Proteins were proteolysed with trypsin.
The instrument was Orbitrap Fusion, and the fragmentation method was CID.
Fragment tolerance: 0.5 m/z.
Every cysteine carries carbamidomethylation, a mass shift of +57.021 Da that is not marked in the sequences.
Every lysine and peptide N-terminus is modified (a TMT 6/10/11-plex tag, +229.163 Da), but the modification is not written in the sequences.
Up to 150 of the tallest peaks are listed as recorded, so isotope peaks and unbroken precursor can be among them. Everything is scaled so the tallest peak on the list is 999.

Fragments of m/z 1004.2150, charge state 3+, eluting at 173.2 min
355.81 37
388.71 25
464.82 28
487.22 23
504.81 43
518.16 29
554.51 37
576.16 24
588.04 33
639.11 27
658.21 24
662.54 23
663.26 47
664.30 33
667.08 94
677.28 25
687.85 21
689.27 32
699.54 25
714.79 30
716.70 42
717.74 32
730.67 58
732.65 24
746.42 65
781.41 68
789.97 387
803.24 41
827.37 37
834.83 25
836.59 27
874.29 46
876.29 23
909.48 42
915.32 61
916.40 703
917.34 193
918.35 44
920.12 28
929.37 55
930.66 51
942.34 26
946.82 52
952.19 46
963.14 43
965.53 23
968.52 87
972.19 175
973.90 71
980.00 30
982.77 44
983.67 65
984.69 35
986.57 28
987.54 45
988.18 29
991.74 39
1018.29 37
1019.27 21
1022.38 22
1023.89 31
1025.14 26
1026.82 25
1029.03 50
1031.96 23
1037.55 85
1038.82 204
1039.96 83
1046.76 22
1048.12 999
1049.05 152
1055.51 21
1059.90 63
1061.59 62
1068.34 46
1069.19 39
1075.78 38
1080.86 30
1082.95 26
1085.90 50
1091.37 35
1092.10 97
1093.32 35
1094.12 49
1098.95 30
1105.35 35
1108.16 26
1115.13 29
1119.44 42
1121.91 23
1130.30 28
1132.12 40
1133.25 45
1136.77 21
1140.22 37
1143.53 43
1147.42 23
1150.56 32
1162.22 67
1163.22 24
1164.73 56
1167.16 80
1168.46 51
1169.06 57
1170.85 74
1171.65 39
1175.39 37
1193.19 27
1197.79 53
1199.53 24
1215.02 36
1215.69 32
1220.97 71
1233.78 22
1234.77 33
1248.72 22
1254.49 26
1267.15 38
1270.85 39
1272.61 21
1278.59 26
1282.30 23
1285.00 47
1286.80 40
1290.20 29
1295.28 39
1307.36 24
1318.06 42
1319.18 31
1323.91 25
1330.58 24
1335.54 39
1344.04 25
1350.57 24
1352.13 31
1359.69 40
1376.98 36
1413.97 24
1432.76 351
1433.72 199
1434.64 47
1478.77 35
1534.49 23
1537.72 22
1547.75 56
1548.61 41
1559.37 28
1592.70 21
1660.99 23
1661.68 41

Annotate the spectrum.
746.42 y4+; 1037.55 y6+ +YQ; 1432.76 y10+; 1547.75 y11+ +D; 1048.12 y16++; 916.40 b8+; 1350.57 b12+; 789.97 b14++ +LD; 667.08 b12-H2O++ or y15+++; 917.34 b8+ iso1; 1433.72 y10+ iso1; 1548.61 y11+ iso1

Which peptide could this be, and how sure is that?
AGMAAVADPHSLLDPNAIYQELQK
Probability correct: 0.90

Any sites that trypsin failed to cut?
None present.

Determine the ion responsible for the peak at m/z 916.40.
The ion observed at m/z 916.40 is b8+. It represents the first 8 residues (AGMAAVAD), charge 1+.